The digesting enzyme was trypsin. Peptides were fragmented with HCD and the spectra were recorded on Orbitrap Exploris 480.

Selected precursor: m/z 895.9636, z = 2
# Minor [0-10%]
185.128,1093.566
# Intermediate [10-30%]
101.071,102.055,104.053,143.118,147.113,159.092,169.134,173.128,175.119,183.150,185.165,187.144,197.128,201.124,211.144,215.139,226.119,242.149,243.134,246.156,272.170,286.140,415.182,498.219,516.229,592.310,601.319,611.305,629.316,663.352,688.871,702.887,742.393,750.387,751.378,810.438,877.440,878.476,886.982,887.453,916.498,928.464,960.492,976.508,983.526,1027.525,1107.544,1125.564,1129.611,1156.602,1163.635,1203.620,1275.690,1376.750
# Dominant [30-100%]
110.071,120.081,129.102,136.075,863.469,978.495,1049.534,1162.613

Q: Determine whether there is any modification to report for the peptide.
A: No modifications to list.

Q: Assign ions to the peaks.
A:
147.113 → y_1 +K
592.310 → y_5
663.352 → y_6 +A
750.387 → y_7 +S
863.469 → y_8 +L
978.495 → y_9 +D
1049.534 → y_10 +A
1162.613 → y_11 +L
1275.690 → y_12 +L
1376.750 → y_13 +T
688.871 → y_13(2+)
286.140 → b_3 +GDL
415.182 → b_4 +E
516.229 → b_5 +T
629.316 → b_6 +L
742.393 → b_7 +L
928.464 → b_9 +AD
129.102 → y_1-H2O
960.492 → y_9-H2O
498.219 → b_5-H2O
611.305 → b_6-H2O
601.319 → a_6
887.453 → parent-NH3(2+)
173.128 → int LS-CO
185.128 → int LA
187.144 → int TL-CO
197.128 → int TL-H2O
201.124 → int LS
215.139 → int TL
243.134 → int LE
102.055 → immonium E
104.053 → immonium M

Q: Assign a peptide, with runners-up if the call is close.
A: GDLETLLADLSAGMKEK
Conf.: 0.99

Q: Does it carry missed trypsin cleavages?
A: The missed-cleavage count is 1, with no cut after K15.

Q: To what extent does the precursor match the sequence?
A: Compared with the calculated m/z (895.9639), the error amounts to -0.3 ppm.